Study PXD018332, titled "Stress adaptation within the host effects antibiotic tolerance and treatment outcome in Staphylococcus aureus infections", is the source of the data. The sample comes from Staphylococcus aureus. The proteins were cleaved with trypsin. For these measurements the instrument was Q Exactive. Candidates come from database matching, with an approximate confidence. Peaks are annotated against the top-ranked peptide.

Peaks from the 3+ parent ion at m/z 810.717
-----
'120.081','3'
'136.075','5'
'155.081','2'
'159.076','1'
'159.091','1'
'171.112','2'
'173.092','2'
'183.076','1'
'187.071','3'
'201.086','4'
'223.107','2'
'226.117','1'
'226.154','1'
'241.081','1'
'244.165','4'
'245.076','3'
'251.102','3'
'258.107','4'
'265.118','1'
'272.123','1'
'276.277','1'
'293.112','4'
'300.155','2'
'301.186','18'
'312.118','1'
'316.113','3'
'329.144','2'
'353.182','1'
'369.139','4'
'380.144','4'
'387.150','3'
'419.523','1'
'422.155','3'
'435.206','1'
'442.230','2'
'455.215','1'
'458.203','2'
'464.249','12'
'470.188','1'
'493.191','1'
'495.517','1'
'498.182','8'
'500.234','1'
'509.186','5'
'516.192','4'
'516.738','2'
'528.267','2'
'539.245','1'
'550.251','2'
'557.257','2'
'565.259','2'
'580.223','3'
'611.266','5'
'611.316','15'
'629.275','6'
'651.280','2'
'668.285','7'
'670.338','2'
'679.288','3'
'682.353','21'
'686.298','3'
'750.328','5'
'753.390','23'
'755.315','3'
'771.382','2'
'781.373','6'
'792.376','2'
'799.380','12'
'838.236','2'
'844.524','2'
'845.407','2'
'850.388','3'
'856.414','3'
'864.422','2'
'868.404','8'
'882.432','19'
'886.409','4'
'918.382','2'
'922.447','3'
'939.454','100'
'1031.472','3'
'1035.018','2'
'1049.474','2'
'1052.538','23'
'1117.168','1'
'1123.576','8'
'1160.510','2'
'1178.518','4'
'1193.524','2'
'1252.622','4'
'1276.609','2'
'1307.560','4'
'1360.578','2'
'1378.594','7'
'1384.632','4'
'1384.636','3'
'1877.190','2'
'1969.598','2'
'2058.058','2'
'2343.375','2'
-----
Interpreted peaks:
939.454 y9
753.390 y7
1052.538 y10
682.353 y6
882.432 y8
301.186 y3
611.316 y5
799.380 b8
464.249 y4
1123.576 y11
868.404 b9-18
498.182 b5-18
668.285 b7-18
1378.594 b13
629.275 b6
781.373 b8-18
509.186 int SYEE
136.075 imm. Y
611.266 b6-18
244.165 y2
1307.560 b12
516.192 b5
369.139 b4-18
380.144 int SYE
1178.518 b11
201.086 b2
258.107 int AAD
1252.622 y12
886.409 b9
293.112 int YE
187.071 int AD
422.155 int YEE
1031.472 b10-18
251.102 int SY
387.150 b4
120.081 imm. F
245.076 int DE
686.298 b7
316.113 int ADE
1160.510 b11-18
1360.578 b13-18
300.155 int ELG
173.092 a2
771.382 a8
1049.474 b10
329.144 int GEAA
864.422 y8-18
171.112 int LG
223.107 int SY-28
155.081 int GP
272.123 b3
183.076 b2-18
493.191 int YEEA
265.118 int YE-28
159.076 int AD-28
226.154 y2-18
Match: EAADELGLSYEEAIGEAAFYGPK - 0.99
Modifications: none | Monoisotopic mass: 2429.1275 Da | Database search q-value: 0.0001 | Protein match: Threonine--tRNA ligase (thrS, P67584) | Position in protein: 449-471 | Taxon: Staphylococcus aureus